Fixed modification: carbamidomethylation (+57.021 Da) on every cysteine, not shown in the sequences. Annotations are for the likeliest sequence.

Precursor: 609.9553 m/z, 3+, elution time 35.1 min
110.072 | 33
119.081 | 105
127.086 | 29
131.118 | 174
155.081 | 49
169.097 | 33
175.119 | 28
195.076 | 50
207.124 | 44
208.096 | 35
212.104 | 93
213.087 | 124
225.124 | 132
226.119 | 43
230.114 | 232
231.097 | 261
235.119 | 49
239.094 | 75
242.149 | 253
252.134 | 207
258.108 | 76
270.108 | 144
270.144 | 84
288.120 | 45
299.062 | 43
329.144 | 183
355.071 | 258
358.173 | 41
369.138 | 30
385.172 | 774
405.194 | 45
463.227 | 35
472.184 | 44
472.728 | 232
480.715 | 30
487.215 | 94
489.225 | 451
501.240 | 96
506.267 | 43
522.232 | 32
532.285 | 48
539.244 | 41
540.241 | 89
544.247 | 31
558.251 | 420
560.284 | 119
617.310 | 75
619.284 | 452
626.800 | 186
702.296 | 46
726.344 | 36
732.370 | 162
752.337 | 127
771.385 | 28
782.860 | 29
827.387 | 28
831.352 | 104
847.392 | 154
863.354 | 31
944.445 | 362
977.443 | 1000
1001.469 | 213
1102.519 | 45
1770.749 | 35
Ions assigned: 231.097 (y2) | 288.120 (y3) | 385.172 (y4) | 522.232 (y5) | 619.284 (y6) | 732.370 (y7) | 847.392 (y8) | 944.445 (y9) | 472.728 (y9^2) | 1001.469 (y10) | 501.240 (y10^2) | 1102.519 (y11) | 230.114 (b2) | 358.173 (b3) | 487.215 (b4) | 558.251 (b5) | 726.344 (b7) | 827.387 (b8) | 270.108 (y3-H2O) | 626.800 (y13-H2O^2) | 212.104 (b2-H2O) | 213.087 (b2-NH3) | 540.241 (b5-H2O) | 127.086 (int. GP-CO) | 155.081 (int. GP) | 169.097 (int. AP) | 207.124 (int. PH-CO) | 235.119 (int. PH) | 252.134 (int. PGP) | 258.108 (int. QE) | 270.144 (int. PAT) | 329.144 (int. QEA) | 539.244 (int. PATGPD) | 560.284 (int. PDLPH) | 110.072 (imm. H)
Peptide candidates:
- TQQEAPATGPDLPHPGPD (confidence 99%)
Mods: none
Molecular formula: C78H118N22O29
Intensity explained: 61%
Protein's organism: Homo sapiens
Observed mass: 1826.844 Da

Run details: The sample was prepared from Homo sapiens. Fragmentation was done with HCD.